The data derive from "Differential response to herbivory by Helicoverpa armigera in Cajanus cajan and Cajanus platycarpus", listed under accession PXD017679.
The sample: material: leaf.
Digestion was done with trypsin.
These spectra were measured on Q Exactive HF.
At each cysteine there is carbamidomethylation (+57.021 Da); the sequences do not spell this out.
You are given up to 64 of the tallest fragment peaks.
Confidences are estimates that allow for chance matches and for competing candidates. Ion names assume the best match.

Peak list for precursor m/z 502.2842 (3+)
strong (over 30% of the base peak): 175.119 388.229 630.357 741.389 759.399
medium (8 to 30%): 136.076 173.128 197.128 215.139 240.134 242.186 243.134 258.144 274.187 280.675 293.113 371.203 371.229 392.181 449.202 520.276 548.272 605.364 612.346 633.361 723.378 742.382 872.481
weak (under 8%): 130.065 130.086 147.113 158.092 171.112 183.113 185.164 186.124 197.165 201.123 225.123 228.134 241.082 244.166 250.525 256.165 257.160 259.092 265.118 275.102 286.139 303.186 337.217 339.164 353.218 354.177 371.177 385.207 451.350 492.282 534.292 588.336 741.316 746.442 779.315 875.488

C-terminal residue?
The residue is arginine (R).

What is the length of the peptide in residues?
The peptide has 12 residues.

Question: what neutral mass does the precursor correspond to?
Multiplying (m/z − 1.00728) by 3 gives a neutral mass of 1503.831 Da.

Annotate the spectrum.
y6+	759.399
y5+	630.357
y3+	388.229
y1+	175.119
y6-H2O+	741.389
b5+	633.361
int. KE	258.144
immonium Y	136.076
y7+	872.481
y3-NH3+	371.203
a5+	605.364
y2+	274.187
int. LE-CO	215.139
int. EYV	392.181
b3+	371.229
int. KEYV	520.276
b2+	242.186
int. EY	293.113
int. LE	243.134
int. KE-H2O	240.134
y5-H2O+	612.346
b4+	534.292
b3-H2O+	353.218
b7+	875.488
int. EY-CO	265.118
int. LN	228.134
b6+	746.442
int. EE-H2O	241.082
y2-NH3+	257.160
int. EE	259.092
int. EY-H2O	275.102
y1-NH3+	158.092
int. LE-H2O	225.123

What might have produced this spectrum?
LKEYVLEELNVR (prob. 0.99)

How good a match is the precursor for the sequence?
Calculation gives m/z 502.2838, hence an error of +0.7 ppm.

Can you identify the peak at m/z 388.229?
Assignment for m/z 388.229: y3+, i.e. the last 3 residues (NVR), charge 1+.

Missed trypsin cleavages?
n = 1; after K2.

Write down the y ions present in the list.
y1, y2, y3, y5, y6 and y7.